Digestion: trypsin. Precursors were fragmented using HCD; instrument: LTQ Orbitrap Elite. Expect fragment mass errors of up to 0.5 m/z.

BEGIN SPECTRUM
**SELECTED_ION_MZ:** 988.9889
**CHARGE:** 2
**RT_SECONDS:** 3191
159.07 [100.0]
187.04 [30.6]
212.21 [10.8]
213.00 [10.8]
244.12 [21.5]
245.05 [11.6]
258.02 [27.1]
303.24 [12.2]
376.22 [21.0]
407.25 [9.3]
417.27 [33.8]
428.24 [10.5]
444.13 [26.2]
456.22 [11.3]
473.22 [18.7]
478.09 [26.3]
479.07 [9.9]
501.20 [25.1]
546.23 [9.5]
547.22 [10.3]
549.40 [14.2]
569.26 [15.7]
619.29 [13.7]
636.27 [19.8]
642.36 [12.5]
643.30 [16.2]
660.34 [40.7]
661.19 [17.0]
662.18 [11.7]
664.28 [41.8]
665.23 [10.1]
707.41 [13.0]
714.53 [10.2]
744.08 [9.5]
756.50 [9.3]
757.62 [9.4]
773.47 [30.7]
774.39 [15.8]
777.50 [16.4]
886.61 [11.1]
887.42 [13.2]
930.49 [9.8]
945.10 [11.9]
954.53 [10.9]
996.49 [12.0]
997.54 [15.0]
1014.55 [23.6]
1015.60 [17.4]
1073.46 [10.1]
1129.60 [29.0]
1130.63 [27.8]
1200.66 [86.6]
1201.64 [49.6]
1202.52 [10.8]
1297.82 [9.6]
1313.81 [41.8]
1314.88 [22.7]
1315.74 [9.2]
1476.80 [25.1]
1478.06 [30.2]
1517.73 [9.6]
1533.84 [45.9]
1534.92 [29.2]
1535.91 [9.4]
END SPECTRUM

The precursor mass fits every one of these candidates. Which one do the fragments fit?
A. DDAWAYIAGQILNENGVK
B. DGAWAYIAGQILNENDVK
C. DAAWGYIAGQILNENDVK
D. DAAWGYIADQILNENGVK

Choice D (DAAWGYIADQILNENGVK). Matched b and y ions: 7 for A, 9 for B, 11 for C and 18 for D.

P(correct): 99%
Interpreted peaks: [(187.04, "b2"), (258.02, "b3"), (303.24, "y3"), (417.27, "y4"), (444.13, "b4"), (473.22, "a5"), (501.20, "b5"), (546.23, "y5"), (636.27, "a6"), (642.36, "y6-H2O"), (643.30, "y6-NH3"), (660.34, "y6"), (661.19, "y6 M+1"), (664.28, "b6"), (665.23, "b6 M+1"), (756.50, "y7-NH3"), (773.47, "y7"), (774.39, "y7 M+1"), (777.50, "b7"), (886.61, "y8"), (997.54, "y9-NH3"), (1014.55, "y9"), (1015.60, "y9 M+1"), (1073.46, "b10-H2O"), (1129.60, "y10"), (1200.66, "y11"), (1201.64, "y11 M+1"), (1313.81, "y12"), (1314.88, "y12 M+1"), (1476.80, "y13"), (1533.84, "y14"), (1534.92, "y14 M+1")]